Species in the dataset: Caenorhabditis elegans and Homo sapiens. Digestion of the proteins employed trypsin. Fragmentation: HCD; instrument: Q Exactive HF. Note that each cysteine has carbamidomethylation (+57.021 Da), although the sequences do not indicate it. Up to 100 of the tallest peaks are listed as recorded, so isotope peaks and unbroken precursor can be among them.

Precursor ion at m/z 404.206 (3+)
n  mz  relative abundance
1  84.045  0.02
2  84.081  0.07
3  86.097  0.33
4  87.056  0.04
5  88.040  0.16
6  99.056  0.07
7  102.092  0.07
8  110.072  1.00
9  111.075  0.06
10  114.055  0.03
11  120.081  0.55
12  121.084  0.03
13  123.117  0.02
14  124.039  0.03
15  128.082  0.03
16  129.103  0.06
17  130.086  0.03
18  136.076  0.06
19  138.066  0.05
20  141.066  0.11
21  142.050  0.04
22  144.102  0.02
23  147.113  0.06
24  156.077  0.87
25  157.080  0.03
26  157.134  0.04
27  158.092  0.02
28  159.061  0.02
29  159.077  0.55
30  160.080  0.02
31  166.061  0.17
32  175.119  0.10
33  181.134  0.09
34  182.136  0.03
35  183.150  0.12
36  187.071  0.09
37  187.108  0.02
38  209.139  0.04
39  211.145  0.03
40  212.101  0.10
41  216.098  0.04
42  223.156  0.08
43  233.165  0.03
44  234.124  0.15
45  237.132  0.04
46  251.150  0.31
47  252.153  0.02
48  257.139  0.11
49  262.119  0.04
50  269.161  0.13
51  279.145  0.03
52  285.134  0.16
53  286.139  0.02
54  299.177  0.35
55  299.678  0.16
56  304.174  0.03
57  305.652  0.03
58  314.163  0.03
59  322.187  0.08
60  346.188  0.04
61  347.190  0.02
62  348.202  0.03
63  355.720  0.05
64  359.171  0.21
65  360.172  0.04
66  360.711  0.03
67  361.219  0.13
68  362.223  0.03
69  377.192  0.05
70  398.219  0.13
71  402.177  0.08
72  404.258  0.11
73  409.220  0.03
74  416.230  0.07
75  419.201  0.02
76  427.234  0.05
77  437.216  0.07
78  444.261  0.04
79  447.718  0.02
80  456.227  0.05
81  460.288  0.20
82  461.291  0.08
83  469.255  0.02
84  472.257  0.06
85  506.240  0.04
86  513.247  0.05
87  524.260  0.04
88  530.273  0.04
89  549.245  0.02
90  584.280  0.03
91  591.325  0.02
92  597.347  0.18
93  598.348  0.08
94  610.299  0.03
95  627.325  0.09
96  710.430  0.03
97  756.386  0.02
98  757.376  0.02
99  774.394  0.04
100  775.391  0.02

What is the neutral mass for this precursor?
1209.596 Da, the result of (m/z minus 1.00728) times 3.

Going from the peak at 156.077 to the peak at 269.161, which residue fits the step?
The distance between the peaks is 113.084, which fits the residue mass of leucine or isoleucine (L/I), 113.084.

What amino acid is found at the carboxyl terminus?
H (histidine).

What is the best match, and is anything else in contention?
1) DAIHFPNFIH, probability 0.99

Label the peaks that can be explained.
86.097  immonium L/I
87.056  immonium N
88.040  a1
110.072  immonium H
111.075  immonium H 13C
120.081  immonium F
121.084  immonium F 13C
138.066  y1-18
156.077  y1
157.080  y1 13C
159.077  a2
160.080  a2 13C
187.071  b2
212.101  internal PN
234.124  internal NF-28
251.150  y2-18
252.153  y2-18 13C
257.139  internal HF-28
262.119  internal NF
269.161  y2
285.134  internal HF
286.139  internal HF 13C
305.652  y5-17^2+
314.163  y5^2+
322.187  internal AIH
359.171  internal FPN
360.172  internal FPN 13C
398.219  y3-18
409.220  a4
416.230  y3
419.201  b4-18
437.216  b4
447.718  y7-17^2+
456.227  y7^2+
469.255  internal AIHF
472.257  internal PNFI
506.240  internal FPNF
513.247  y4-17
530.273  y4
584.280  b5
610.299  y5-17
627.325  y5
774.394  y6
775.391  y6 13C

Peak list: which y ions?
y1, y2, y3, y4, y5, y6 and y7.

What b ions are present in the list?
b2, b4 and b5.